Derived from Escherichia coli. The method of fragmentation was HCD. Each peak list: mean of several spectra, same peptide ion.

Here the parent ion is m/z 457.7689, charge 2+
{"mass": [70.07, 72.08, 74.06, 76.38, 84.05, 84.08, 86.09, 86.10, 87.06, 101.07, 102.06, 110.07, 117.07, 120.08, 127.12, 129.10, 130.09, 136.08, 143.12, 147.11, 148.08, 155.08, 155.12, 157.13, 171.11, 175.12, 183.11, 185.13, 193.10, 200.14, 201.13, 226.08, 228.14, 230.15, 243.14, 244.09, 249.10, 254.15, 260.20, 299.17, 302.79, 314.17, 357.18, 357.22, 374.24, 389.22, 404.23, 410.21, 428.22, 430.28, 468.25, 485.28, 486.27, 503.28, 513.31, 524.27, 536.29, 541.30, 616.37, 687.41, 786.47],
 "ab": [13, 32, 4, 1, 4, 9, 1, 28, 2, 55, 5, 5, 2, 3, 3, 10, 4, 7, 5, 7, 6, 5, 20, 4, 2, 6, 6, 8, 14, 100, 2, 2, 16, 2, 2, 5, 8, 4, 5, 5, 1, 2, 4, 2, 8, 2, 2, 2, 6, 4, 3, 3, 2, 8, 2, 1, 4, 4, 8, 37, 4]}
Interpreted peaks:
72.08 → imm. V
84.05 → imm. E-H2O
84.08 → imm. K-NH3
86.10 → imm. L/I
87.06 → imm. N
101.07 → a1+
102.06 → imm. E
129.10 → y1-H2O+
130.09 → y1-NH3+
143.12 → internal VA-CO
147.11 → y1+
157.13 → internal AI-CO
171.11 → internal VA
185.13 → internal AI
200.14 → a2+
226.08 → internal EN-H2O
228.14 → b2+
243.14 → internal IE
244.09 → internal EN
260.20 → y2+
299.17 → b3+
314.17 → internal AIE
357.18 → internal IEN
357.22 → y3-NH3+
374.24 → y3+
428.22 → internal AIEN
485.28 → y4-H2O+
503.28 → y4+
513.31 → a5+
541.30 → b5+
616.37 → y5+
687.41 → y6+
786.47 → y7+
Best hit: [Carbamidomethyl]-AVAIENLK, 99%
PTMs: carbamidomethylation on the N-terminus | Calculated mass: 913.5233 Da | Intensity explained: 75% | Cleavages seen: 7 of 7 | Protein match: ATP-dependent 6-phosphofructokinase isozyme 1 (pfkA, P0A796) | Protein positions: 84-91 | Organism: Escherichia coli | Stretches of unproven order: none